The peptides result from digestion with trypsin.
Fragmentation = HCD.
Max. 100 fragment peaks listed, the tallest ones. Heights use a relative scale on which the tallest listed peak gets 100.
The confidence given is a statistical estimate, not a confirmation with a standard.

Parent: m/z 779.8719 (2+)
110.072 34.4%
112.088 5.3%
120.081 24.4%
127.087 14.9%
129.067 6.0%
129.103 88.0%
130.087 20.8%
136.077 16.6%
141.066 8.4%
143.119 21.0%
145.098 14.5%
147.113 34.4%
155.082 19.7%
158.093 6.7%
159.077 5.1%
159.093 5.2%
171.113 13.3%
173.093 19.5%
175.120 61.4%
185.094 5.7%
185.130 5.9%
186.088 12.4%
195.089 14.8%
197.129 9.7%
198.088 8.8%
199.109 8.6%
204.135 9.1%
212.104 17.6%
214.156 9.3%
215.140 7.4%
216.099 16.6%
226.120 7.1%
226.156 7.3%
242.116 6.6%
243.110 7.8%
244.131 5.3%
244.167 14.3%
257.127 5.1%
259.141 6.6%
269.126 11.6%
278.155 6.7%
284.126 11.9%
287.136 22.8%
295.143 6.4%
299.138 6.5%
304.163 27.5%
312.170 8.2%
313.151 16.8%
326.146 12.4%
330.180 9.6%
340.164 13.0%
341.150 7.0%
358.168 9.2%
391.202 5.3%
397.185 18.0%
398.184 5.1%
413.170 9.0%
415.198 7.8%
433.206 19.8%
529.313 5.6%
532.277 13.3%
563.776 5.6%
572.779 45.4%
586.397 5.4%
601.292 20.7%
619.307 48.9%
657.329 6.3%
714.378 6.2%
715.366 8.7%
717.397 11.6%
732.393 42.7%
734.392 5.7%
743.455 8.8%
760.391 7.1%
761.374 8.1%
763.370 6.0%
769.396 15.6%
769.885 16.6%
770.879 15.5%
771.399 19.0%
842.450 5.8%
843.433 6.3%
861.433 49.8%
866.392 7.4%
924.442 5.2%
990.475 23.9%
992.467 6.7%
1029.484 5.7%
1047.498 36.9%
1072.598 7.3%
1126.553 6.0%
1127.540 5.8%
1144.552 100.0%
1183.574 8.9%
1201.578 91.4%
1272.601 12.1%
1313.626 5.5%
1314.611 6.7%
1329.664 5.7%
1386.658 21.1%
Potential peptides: {"ATGGAGPGEELSVEER": "very high, 99%"}
Modified residues: none; Elemental formula: C63H103N19O27; Theoretical neutral mass: 1557.7271 Da; Mass error: +1.4 ppm; Explained intensity: 59%; Bond coverage: 13 of 15; Measured neutral mass: 1557.729 Da
Peaks accounted for: 1144.552 y10, 1201.578 y11, 175.120 y1, 861.433 y7, 619.307 y5, 572.779 y10++, 732.393 y6, 1047.498 y9, 304.163 y2, 990.475 y8, 287.136 b4, 1386.658 y14, 601.292 y11++, 433.206 y3, 155.082 b2-H2O, 173.093 b2, 397.185 b6-H2O, 212.104 b3-H2O, 216.099 internal-TGG, 145.098 a2, 532.277 y4, 340.164 b5-H2O, 186.088 internal-GGA, 1272.601 y12, 284.126 internal-PGE, 269.126 b4-H2O, 413.170 internal-PGEE, 1183.574 y11-H2O, 198.088 internal-TGG-H2O, 715.366 y6-NH3, 141.066 internal-TG-H2O, 243.110 internal-GGAG, 415.198 b6, 226.120 internal-AGP, 341.150 internal-GPGE, 158.093 y1-NH3, 259.141 a4, 843.433 y7-H2O, 714.378 y6-H2O, 129.067 internal-GA, 1126.553 b13, 1029.484 y9-H2O, 563.776 y10-H2O++, 112.088 imm. R-NH3, 159.077 internal-TG